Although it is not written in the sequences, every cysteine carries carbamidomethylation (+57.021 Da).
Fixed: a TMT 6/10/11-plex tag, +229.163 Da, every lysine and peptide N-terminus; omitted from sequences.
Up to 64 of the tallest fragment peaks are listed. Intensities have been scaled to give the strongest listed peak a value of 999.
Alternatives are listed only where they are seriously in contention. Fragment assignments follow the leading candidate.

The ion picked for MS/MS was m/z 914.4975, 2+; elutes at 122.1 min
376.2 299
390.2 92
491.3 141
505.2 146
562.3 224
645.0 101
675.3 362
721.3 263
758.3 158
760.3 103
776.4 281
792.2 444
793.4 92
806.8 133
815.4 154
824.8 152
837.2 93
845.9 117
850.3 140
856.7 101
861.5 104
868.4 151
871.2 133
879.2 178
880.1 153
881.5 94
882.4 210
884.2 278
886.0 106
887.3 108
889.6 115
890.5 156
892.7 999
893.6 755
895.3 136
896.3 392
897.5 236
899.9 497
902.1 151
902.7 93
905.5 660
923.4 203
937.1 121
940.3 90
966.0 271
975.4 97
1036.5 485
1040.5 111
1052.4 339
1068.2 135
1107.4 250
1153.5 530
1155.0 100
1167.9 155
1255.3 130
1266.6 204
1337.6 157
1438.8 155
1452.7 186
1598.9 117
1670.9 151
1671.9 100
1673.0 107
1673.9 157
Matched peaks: 376.2 (y1 +K), 505.2 (y2 +E), 721.3 (y4 +SE), 792.2 (y5 +A), 1052.4 (y7 +FI), 1153.5 (y8 +T), 1266.6 (y9 +L), 1337.6 (y10 +A), 1438.8 (y11 +T), 390.2 (b1 +C), 491.3 (b2 +T), 562.3 (b3 +A), 675.3 (b4 +L), 776.4 (b5 +T), 923.4 (b6 +F), 1036.5 (b7 +I), 1107.4 (b8 +A), 1452.7 (b11 +SEE), 758.3 (b5-18), 793.4 (y5 13C)
Peptide call: CTALTFIASEEK (0.99)
Mods: only the fixed ones | Molecular formula: C75[13C]8H136N16[15N]2O25S | Calculated mass: 1826.9854 Da | Error: -2.7 ppm | Matched intensity: 37% | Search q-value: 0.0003 | Protein: tRNA (guanine-N(7)-)-methyltransferase non-catalytic subunit WDR4 (WDR4, P57081) | Protein positions: 105-116 | Taxon: Homo sapiens | Order taken from the database: S9-E10

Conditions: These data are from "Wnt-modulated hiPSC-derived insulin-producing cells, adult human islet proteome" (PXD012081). Source species: Homo sapiens. Experimental condition: run type: fraction series; material: hiPSC-derived pancreatic endocrine cells and adult pancreatic islets (mixed in TMT pool); extract: basic pH reversed-phase peptide fraction. Proteins were subjected to digestion with trypsin. Acquired on Orbitrap Fusion with CID. MS2 resolution: low (0.5 m/z tolerance).